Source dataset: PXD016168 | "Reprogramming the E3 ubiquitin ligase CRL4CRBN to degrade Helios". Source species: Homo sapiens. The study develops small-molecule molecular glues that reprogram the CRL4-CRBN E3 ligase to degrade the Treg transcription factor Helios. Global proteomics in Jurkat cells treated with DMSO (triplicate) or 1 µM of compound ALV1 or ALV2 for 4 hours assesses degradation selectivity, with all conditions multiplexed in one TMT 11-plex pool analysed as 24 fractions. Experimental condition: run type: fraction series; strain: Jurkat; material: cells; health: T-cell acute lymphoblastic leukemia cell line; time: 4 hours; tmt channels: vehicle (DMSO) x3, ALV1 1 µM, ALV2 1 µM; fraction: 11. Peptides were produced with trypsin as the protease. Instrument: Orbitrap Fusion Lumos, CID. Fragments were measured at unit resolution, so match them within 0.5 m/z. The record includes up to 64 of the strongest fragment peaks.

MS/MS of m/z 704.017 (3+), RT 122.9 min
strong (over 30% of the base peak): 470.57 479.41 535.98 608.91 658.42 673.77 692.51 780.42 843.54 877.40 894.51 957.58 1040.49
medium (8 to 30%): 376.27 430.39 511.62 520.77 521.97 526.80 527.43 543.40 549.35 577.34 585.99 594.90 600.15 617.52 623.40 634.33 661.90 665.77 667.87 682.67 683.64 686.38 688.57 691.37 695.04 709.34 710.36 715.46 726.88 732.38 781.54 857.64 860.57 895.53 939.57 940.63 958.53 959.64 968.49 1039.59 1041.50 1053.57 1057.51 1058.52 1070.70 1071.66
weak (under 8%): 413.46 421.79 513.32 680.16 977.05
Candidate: [+229.1629]-LSLDGQNIYN[-17.0265]AC[+57.0215]C[+57.0215]TLR (confidence 70%)
Precursor neutral mass: 2109.029 Da
Annotation:
| m/z | ion |
|---|---|
| 549.35 | y4 |
| 709.34 | y5 |
| 780.42 | y6 |
| 877.40 | y7 |
| 1040.49 | y8 |
| 520.77 | y8^2 |
| 577.34 | y9^2 |
| 634.33 | y10^2 |
| 726.88 | y12^2 |
| 430.39 | b2 |
| 543.40 | b3 |
| 658.42 | b4 |
| 715.46 | b5 |
| 843.54 | b6 |
| 957.58 | b7 |
| 1070.70 | b8 |
| 535.98 | b8^2 |
| 617.52 | b9^2 |
| 968.49 | b15^2 |
| 691.37 | y5-H2O |
| 939.57 | b7-H2O |
| 692.51 | b11-H2O^2 |
| 959.64 | b15-H2O^2 |
| 958.53 | b7+i |
| 1041.50 | y8+i |
| 1071.66 | b8+i |